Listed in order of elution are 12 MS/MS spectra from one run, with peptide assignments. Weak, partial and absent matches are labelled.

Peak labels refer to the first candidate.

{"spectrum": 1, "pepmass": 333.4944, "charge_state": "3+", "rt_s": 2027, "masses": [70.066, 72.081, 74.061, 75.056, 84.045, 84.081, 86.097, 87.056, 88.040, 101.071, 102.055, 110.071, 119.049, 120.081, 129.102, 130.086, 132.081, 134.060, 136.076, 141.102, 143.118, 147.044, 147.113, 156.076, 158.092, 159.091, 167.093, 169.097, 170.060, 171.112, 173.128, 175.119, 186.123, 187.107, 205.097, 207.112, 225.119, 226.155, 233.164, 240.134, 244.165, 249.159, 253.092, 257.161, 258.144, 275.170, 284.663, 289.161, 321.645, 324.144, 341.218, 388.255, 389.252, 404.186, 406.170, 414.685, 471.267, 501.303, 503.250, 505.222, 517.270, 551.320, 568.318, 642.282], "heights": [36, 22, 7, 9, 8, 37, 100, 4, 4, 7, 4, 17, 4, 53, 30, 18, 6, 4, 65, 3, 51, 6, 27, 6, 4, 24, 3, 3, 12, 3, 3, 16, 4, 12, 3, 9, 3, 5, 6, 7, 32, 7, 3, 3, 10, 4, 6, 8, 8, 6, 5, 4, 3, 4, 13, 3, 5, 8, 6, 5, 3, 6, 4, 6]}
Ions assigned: 147.113 -> y1, 74.061 -> y1++, 505.222 -> y4, 642.282 -> y5, 321.645 -> y5++, 414.685 -> y6++, 171.112 -> b2, 129.102 -> y1-H2O, 130.086 -> y1-NH3, 258.144 -> y2-H2O, 406.170 -> y6-NH3++, 143.118 -> a2, 84.045 -> immonium E-H2O, 84.081 -> immonium K-NH3, 86.097 -> immonium L/I, 87.056 -> immonium N, 102.055 -> immonium E, 110.071 -> immonium H, 159.091 -> immonium W
Top candidate: GIWHN[+0.9840]NEK - 55% or GIWHNN[+0.9840]EK - 40%
Localization is not certain.

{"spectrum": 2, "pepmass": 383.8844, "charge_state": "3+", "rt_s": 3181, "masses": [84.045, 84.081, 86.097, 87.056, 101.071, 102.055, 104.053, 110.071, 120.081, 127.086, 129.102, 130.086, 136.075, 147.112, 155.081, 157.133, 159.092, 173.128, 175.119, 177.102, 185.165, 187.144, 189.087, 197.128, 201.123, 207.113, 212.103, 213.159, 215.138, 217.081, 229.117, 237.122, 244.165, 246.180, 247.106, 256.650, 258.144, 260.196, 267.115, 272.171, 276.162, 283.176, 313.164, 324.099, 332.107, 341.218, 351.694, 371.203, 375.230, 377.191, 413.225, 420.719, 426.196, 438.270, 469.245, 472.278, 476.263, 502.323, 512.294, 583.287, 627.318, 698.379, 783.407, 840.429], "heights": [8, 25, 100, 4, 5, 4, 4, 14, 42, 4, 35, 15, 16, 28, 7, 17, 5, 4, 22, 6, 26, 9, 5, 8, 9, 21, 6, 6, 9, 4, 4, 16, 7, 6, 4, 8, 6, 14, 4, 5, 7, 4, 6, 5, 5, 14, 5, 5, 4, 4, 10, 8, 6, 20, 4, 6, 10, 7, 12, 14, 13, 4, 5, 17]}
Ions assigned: 175.119 -> y1, 276.162 -> y2, 413.225 -> y3, 207.113 -> y3++, 512.294 -> y4, 256.650 -> y4++, 627.318 -> y5, 783.407 -> y7, 840.429 -> y8, 420.719 -> y8++, 469.245 -> y9++, 313.164 -> y9+++, 213.159 -> b2, 185.165 -> a2, 212.103 -> PGG internal, 426.196 -> PGGVD internal, 86.097 -> immonium L/I, 110.071 -> immonium H
Top candidate: VLPGGVDVHTR - 99%
Molecular formula: C50H84N16O15; Bonds covered: 8 of 10; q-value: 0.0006

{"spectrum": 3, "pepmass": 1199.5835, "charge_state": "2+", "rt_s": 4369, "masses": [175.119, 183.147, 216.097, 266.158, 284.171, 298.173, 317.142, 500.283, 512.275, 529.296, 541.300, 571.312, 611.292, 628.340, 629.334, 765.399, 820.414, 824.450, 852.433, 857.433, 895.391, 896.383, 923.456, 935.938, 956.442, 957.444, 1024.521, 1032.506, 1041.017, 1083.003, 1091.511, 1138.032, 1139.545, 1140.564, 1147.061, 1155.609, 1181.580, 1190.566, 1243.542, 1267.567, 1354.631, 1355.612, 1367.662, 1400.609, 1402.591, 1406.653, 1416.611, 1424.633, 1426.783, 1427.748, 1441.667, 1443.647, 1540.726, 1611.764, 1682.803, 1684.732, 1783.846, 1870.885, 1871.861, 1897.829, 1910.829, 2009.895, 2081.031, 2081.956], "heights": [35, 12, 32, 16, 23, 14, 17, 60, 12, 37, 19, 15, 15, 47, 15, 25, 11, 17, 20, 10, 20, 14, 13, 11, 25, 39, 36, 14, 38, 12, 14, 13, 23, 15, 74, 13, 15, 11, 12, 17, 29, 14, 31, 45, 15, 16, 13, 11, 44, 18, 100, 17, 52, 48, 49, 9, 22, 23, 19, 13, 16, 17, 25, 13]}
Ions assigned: 175.119 -> y1, 500.283 -> y4, 571.312 -> y5, 628.340 -> y6, 765.399 -> y7, 852.433 -> y8, 923.456 -> y9, 1024.521 -> y10, 1139.545 -> y11, 1354.631 -> y13, 1441.667 -> y14, 1540.726 -> y15, 1611.764 -> y16, 1682.803 -> y17, 1783.846 -> y18, 1870.885 -> y19, 935.938 -> y19++, 2081.031 -> y21, 1041.017 -> y21++, 216.097 -> b2, 317.142 -> b3, 857.433 -> b9, 1424.633 -> y14-NH3, 1032.506 -> y21-NH3++, 1147.061 -> y23-NH3++, 1190.566 -> precursor-NH3++, 298.173 -> PLS internal, 541.300 -> PLSTAA internal
Top candidate: SQTPLSTAAVSSQDTASHGAPLDR picked at isotope +1 - 99%
Molecular formula: C98H161N31O39; Bonds covered: 18 of 23; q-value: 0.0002

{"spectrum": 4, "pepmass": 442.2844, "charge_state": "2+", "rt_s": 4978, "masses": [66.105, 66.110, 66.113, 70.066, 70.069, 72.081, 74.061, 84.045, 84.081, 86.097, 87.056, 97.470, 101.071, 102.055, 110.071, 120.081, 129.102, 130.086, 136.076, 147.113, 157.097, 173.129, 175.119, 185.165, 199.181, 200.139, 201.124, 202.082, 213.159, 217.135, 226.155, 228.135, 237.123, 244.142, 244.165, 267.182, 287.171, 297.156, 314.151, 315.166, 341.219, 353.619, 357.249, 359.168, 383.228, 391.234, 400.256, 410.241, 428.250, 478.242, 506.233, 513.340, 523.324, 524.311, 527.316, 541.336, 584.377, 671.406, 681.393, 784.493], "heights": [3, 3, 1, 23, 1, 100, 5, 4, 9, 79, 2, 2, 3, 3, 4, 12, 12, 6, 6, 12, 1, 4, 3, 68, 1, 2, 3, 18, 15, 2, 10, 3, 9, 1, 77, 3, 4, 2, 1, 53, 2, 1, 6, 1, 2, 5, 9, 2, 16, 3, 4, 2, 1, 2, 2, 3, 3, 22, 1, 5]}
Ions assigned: 147.113 -> y1, 244.165 -> y2, 357.249 -> y3, 584.377 -> y5, 671.406 -> y6, 784.493 -> y7, 213.159 -> b2, 527.316 -> b5, 129.102 -> y1-H2O, 130.086 -> y1-NH3, 226.155 -> y2-H2O, 185.165 -> a2, 173.129 -> LS-CO internal, 200.139 -> NL-CO internal, 201.124 -> LS internal, 202.082 -> SN internal, 228.135 -> NL internal, 297.156 -> LSN-H2O internal, 315.166 -> LSN internal, 341.219 -> NLI internal, 428.250 -> LSNL internal, 70.066 -> immonium P, 72.081 -> immonium V, 84.081 -> immonium K-NH3, 86.097 -> immonium L/I, 87.056 -> immonium N
Top candidate: VLSNLIPK - 99%
Molecular formula: C41H74N10O11; Bonds covered: 6 of 7; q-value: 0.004

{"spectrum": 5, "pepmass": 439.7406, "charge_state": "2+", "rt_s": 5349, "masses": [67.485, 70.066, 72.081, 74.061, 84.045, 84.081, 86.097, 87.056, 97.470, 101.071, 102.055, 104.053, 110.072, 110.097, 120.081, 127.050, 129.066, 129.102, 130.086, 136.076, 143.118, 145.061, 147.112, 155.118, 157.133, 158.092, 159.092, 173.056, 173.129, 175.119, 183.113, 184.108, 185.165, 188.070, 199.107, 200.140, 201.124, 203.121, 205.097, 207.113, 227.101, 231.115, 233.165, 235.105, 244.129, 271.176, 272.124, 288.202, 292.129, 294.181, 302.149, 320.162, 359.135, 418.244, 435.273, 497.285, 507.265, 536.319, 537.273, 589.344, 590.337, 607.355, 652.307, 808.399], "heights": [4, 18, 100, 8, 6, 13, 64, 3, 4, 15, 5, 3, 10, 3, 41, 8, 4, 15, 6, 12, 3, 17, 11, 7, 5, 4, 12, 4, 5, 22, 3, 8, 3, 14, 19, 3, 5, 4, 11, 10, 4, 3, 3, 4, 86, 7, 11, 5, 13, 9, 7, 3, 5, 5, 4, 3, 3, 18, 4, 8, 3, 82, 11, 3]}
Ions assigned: 175.119 -> y1, 288.202 -> y2, 435.273 -> y3, 536.319 -> y4, 607.355 -> y5, 173.056 -> b1, 272.124 -> b2, 158.092 -> y1-NH3, 271.176 -> y2-NH3, 418.244 -> y3-NH3, 589.344 -> y5-H2O, 145.061 -> a1, 244.129 -> a2, 302.149 -> ATF-H2O internal, 320.162 -> ATF internal, 72.081 -> immonium V, 74.061 -> immonium T, 86.097 -> immonium L/I, 120.081 -> immonium F
Top candidate: [+57.0215]-DVATFLR - 80% or D[+57.0215]VATFLR - 5%
Localization is not certain.

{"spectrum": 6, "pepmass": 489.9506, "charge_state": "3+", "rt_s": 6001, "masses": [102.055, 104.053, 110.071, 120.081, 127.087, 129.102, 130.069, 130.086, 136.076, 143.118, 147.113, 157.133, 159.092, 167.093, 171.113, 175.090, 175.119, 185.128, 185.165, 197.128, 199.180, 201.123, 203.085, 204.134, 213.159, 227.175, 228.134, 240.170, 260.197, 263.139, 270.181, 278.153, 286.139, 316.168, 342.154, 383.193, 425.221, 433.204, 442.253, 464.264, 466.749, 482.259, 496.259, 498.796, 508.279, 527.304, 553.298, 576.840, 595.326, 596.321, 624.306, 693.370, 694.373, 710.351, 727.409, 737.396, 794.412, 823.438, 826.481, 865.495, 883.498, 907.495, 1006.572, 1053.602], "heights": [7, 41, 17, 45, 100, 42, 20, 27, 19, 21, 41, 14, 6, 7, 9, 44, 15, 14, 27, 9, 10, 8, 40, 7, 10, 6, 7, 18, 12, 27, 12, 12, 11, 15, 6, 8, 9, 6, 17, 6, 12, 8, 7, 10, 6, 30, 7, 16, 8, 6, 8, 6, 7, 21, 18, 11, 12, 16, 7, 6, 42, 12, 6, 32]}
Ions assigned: 147.113 -> y1, 260.197 -> y2, 727.409 -> y6, 826.481 -> y7, 883.498 -> y8, 442.253 -> y8++, 498.796 -> y9++, 1053.602 -> y10, 527.304 -> y10++, 576.840 -> y11++, 203.085 -> b2, 316.168 -> b3, 129.102 -> y1-H2O, 130.086 -> y1-NH3, 865.495 -> y8-H2O, 175.090 -> a2, 228.134 -> GLG internal, 270.181 -> LVG internal, 104.053 -> immonium M, 110.071 -> immonium H
Top candidate: MALVGLGVSH[+57.0215]SVLK - 70% or anything else - 30%

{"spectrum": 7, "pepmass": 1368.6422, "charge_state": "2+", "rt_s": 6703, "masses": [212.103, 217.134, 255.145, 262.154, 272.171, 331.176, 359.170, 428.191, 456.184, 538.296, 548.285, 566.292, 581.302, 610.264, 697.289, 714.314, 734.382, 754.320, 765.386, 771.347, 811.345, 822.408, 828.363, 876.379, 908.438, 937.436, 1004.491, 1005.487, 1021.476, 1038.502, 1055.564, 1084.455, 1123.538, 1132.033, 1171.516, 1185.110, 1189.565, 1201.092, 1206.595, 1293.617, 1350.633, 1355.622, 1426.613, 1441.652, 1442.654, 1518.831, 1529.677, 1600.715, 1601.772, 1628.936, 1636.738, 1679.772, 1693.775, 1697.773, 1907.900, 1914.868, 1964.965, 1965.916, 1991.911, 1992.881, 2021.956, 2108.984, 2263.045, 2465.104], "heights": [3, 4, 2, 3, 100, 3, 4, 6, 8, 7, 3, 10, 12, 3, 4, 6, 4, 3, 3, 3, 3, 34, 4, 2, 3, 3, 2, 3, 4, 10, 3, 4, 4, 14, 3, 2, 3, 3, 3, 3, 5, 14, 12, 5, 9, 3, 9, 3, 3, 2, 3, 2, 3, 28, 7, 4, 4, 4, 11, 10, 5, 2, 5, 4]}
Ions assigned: 272.171 -> y2, 581.302 -> y5, 765.386 -> y7, 822.408 -> y8, 937.436 -> y9, 1355.622 -> y13, 1442.654 -> y14, 1529.677 -> y15, 1600.715 -> y16, 1697.773 -> y17, 1907.900 -> y19, 2021.956 -> y21, 2108.984 -> y22, 2263.045 -> y24, 1132.033 -> y24++, 212.103 -> b3, 359.170 -> b4, 714.314 -> b8, 771.347 -> b9, 828.363 -> b10, 1038.502 -> b12, 1206.595 -> b14, 1293.617 -> b15, 255.145 -> y2-NH3, 1679.772 -> y17-H2O, 456.184 -> b5-NH3, 610.264 -> b7-NH3, 697.289 -> b8-NH3, 754.320 -> b9-NH3, 811.345 -> b10-NH3, 1021.476 -> b12-NH3, 1189.565 -> b14-NH3, 331.176 -> a4
Top candidate: GGPFNPGSGGPLPASSPSSFDGPSPPDPR picked at isotope +1 - 99%
Molecular formula: C120H175N33O41; Bonds covered: 17 of 28; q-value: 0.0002

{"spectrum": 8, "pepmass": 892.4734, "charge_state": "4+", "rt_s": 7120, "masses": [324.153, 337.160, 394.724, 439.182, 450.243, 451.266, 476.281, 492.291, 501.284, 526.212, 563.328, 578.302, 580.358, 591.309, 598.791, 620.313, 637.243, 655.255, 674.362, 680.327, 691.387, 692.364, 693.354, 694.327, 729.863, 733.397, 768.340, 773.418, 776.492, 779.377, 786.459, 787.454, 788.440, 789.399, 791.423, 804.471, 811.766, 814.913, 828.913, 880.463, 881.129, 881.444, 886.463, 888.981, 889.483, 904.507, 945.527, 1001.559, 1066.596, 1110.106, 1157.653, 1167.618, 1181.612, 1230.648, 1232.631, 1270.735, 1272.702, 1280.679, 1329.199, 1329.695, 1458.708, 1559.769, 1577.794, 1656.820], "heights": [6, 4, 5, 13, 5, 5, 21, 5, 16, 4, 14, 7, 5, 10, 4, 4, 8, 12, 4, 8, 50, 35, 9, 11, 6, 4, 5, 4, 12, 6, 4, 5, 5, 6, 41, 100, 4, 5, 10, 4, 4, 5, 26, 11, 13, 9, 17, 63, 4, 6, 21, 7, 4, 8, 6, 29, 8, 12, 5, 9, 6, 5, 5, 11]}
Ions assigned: no ion series assigned
Top candidate: no peptide assigned

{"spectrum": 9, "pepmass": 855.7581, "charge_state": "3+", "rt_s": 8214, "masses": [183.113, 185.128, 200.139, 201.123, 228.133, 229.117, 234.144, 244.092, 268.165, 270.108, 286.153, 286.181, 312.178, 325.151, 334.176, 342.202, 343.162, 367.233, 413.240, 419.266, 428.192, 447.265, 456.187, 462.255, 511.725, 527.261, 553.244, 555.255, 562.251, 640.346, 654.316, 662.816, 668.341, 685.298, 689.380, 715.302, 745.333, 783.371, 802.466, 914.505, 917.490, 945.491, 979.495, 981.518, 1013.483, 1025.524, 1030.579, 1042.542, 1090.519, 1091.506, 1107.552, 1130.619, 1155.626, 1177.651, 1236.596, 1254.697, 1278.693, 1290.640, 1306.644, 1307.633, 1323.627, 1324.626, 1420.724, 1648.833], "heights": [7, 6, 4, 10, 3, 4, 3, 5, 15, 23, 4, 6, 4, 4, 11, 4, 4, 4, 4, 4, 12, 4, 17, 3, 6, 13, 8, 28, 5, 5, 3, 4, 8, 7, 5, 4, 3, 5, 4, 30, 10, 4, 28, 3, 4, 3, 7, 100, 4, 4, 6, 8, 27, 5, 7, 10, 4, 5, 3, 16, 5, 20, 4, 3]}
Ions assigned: 312.178 -> y2, 783.371 -> y6, 979.495 -> y8, 1107.552 -> y9, 1236.596 -> y10, 1307.633 -> y11, 654.316 -> y11++, 1420.724 -> y12, 1648.833 -> y14, 229.117 -> b2, 343.162 -> b3, 1090.519 -> y9-NH3, 981.518 -> y17-H2O++, 325.151 -> b3-H2O, 715.302 -> b6-H2O, 201.123 -> a2
Top candidate: EVNENFAIDLIAQ[+0.9840]QPVNEVEHR - 85% or anything else - 15%
Molecular formula: C111H173N31O39; Bonds covered: 10 of 21; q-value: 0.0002

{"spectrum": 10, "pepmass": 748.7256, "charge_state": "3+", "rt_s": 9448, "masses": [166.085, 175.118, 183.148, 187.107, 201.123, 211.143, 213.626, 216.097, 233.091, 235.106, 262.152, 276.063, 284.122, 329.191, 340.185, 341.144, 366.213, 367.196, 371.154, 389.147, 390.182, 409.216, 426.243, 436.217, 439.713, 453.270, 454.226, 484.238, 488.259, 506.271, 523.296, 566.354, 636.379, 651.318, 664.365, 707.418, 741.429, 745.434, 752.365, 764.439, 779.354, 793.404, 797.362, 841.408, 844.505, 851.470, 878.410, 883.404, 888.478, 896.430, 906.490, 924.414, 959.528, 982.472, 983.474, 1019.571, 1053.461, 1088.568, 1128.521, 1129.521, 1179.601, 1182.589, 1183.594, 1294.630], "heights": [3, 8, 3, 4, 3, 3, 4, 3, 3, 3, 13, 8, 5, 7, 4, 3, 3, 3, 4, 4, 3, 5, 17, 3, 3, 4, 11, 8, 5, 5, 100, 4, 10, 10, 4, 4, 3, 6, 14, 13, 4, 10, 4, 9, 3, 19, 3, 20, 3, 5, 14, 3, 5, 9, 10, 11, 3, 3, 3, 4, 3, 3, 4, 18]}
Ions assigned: 175.118 -> y1, 329.191 -> y3, 426.243 -> y4, 213.626 -> y4++, 523.296 -> y5, 262.152 -> y5++, 636.379 -> y6, 707.418 -> y7, 764.439 -> y8, 851.470 -> y9, 454.226 -> b5, 664.365 -> b7, 793.404 -> b8, 906.490 -> b9, 1019.571 -> b10, 1179.601 -> b11, 1294.630 -> b12, 409.216 -> y4-NH3, 506.271 -> y5-NH3, 436.217 -> b5-H2O, 888.478 -> b9-H2O, 183.148 -> PL-CO internal, 187.107 -> VS internal, 211.143 -> PL internal, 216.097 -> SGA internal, 276.063 -> C[+57.0215]N[+0.9840] internal, 284.122 -> PGE internal, 340.185 -> EPL internal, 341.144 -> GPGE internal, 389.147 -> LC[+57.0215]N[+0.9840] internal, 453.270 -> PLEL internal, 566.354 -> PLELL internal
Top candidate: IGPGEPLELLC[+57.0215]N[+0.9840]VSGALPPPGR - 95%
Molecular formula: C99H162N26O31S; Bonds covered: 15 of 21; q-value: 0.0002

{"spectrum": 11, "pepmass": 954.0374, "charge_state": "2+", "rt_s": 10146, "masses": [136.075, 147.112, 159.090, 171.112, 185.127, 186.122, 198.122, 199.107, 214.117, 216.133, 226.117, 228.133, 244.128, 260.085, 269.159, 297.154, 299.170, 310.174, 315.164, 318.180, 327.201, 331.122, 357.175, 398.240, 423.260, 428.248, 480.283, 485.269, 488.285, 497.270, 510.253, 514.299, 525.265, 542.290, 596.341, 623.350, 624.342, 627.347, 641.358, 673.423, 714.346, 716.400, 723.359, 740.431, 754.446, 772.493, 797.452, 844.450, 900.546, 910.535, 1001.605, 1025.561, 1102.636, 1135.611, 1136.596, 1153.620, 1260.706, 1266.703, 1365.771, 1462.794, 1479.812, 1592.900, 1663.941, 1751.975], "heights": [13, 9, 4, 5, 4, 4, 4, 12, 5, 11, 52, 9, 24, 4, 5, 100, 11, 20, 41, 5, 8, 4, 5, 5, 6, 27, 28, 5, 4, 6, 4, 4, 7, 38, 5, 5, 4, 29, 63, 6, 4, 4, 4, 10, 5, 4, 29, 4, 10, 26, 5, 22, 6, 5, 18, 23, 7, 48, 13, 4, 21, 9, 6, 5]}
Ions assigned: 147.112 -> y1, 310.174 -> y2, 423.260 -> y3, 480.283 -> y4, 627.347 -> y5, 740.431 -> y6, 797.452 -> y7, 910.535 -> y8, 1025.561 -> y9, 1153.620 -> y10, 1266.703 -> y11, 1365.771 -> y12, 1479.812 -> y13, 1592.900 -> y14, 1663.941 -> y15, 244.128 -> b2, 315.164 -> b3, 428.248 -> b4, 542.290 -> b5, 641.358 -> b6, 754.446 -> b7, 1135.611 -> y10-H2O, 1136.596 -> y10-NH3, 1462.794 -> y13-NH3, 226.117 -> b2-H2O, 297.154 -> b3-H2O, 525.265 -> b5-NH3, 623.350 -> b6-H2O, 216.133 -> a2, 514.299 -> a5, 171.112 -> LG internal, 185.127 -> AL internal, 186.122 -> NV-CO internal, 214.117 -> NV internal, 228.133 -> LN internal, 299.170 -> ALN internal, 318.180 -> GLF internal, 327.201 -> LNV internal, 357.175 -> LQD internal, 398.240 -> ALNV internal, 136.075 -> immonium Y
Top candidate: [+57.0215]-VSALNVLQDLGLFGLYK - 70% or anything else - 30%

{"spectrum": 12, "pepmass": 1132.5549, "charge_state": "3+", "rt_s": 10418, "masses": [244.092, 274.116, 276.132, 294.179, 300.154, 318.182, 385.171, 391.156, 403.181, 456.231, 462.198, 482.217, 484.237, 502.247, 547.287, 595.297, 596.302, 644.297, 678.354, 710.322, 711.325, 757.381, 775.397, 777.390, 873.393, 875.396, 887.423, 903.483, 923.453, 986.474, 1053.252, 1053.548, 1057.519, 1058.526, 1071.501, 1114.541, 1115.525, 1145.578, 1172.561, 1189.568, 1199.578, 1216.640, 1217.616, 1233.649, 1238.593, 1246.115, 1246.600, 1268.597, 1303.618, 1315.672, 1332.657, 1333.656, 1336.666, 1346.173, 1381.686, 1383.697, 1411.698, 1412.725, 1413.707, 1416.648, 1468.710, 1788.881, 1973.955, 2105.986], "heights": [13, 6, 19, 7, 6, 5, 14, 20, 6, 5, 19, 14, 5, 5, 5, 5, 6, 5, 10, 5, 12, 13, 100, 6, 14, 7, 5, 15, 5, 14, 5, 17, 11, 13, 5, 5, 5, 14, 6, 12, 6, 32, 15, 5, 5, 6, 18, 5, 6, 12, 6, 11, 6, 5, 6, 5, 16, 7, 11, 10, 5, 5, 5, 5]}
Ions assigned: 294.179 -> y2, 678.354 -> y6, 775.397 -> y7, 903.483 -> y8, 1145.578 -> y10, 1216.640 -> y11, 1973.955 -> y18, 1189.568 -> y21++, 1246.115 -> y22++, 1346.173 -> y24++, 276.132 -> b2, 391.156 -> b3, 462.198 -> b4, 757.381 -> y7-H2O, 887.423 -> b8-NH3, 244.092 -> QD internal, 274.116 -> SW internal, 300.154 -> DAL internal, 385.171 -> PSAE internal
Top candidate: FQDALESLLSWMADTEELVANQKPPSAEFK picked at isotope +1 - 90%
Molecular formula: C152H232N36O50S; Bonds covered: 13 of 29; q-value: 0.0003

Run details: Derived from Mus musculus. The sample: genotype: wild type. Proteins were cut into peptides with trypsin. Instrument: Q Exactive Plus (fragmentation by HCD).